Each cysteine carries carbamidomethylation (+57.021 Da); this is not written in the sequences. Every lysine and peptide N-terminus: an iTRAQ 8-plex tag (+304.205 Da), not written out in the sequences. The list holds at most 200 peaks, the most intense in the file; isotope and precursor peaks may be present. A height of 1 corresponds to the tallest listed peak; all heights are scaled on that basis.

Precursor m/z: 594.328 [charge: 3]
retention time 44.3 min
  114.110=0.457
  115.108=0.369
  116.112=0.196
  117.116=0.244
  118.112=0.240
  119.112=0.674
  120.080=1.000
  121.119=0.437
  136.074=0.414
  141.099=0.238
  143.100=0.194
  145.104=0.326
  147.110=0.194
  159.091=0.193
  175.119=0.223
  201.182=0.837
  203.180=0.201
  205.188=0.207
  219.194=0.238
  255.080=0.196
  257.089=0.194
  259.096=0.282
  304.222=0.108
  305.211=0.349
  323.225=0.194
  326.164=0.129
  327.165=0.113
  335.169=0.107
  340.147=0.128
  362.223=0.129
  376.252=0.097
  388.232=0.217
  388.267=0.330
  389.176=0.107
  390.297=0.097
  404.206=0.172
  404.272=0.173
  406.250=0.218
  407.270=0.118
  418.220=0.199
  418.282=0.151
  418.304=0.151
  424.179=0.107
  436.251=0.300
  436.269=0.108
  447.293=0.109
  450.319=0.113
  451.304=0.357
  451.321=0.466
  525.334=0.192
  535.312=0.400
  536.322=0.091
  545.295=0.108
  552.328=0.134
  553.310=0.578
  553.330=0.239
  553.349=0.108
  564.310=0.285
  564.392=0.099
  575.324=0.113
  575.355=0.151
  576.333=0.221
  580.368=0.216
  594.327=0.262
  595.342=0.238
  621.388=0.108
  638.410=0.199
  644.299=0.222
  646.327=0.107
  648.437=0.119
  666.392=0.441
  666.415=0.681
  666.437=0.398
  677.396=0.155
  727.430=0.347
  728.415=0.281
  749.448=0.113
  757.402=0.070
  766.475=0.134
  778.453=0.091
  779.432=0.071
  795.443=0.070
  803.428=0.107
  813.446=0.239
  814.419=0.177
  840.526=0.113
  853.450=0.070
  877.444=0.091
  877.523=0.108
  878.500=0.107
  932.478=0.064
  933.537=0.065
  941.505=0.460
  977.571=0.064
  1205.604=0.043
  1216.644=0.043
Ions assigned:
ion	m/z
y1	451.321
y2	580.368
y3	727.430
y4	840.526
b1	406.250
b2	553.330
b3	666.415
b4	813.446
b5	941.505
b2-H2O	535.312
b4-CH4SO	749.448
b4-H2O	795.443
a2	525.334
a3	638.410
whole tag	305.211
tag reporter	114.110
tag reporter	115.108
tag reporter	116.112
tag reporter	117.116
tag reporter	118.112
tag reporter	119.112
tag reporter	121.119
b2-H2O M+1	536.322
Suggested sequence: TFLM[Oxidation]QIFEK
Reliability: 99%
Other contenders: none close
Calculated mass: 1780.0055 Da; Bonds covered: 8 of 8; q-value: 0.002; Observed mass: 1779.962 Da; Stretches of unproven order: none

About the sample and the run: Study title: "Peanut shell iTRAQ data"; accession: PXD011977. The origin of the sample is Arachis hypogaea. Recorded for this sample: run type: fraction series; material: shell; extract: high-pH reversed-phase peptide fraction; itraq channels: mixed treatment conditions. Digested with trypsin. Measurements were performed with TripleTOF 5600 as the instrument.